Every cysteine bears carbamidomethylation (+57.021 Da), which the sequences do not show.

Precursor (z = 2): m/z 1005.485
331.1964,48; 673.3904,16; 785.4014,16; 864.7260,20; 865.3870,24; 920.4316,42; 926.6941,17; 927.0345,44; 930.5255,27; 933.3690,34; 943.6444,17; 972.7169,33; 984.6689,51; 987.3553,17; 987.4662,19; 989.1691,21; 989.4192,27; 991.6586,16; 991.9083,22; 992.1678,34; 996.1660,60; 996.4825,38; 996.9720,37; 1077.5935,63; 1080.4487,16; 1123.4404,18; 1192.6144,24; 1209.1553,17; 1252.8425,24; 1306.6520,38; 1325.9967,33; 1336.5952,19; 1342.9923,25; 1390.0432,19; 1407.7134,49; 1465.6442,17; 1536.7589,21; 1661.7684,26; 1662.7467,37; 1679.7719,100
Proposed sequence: AVSSEETNDFKQETLPSK (very high)
Mods: none
Formula: C85H136N22O34
Calculated mass: 2008.9589 Da
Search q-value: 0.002
Observed mass: 2008.955 Da
Residues whose order the peaks leave open: A1-V2, S3-E5, K11-Q12, T14-L15, P16-K18
Fragment annotation: 331.1964 y3, 930.5255 y8, 1077.5935 y9, 1192.6144 y10, 1306.6520 y11, 1407.7134 y12, 1536.7589 y13, 920.4316 y16++, 933.3690 b9, 1080.4487 b10, 1336.5952 b12, 1465.6442 b13, 1679.7719 b15, 785.4014 y7-NH3, 1661.7684 b15-H2O, 1662.7467 b15-NH3, 996.4825 prec-H2O++, 996.9720 prec-NH3++

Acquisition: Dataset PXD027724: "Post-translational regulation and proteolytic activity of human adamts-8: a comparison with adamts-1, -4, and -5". The sample analysed here came from Homo sapiens. The study characterises the regulation and substrates of the secreted protease ADAMTS8 and compares it with ADAMTS1, 4 and 5. Recombinant osteopontin was digested in vitro with purified ADAMTS8 for 2 h or 24 h, and the cleavage products were analysed by LC-MS/MS to map cleavage sites using semi-tryptic peptides. The sample: material: recombinant osteopontin in vitro digest; treatment: ADAMTS8 digestion. The digestion used trypsin. These are CID spectra acquired on Orbitrap Fusion Lumos.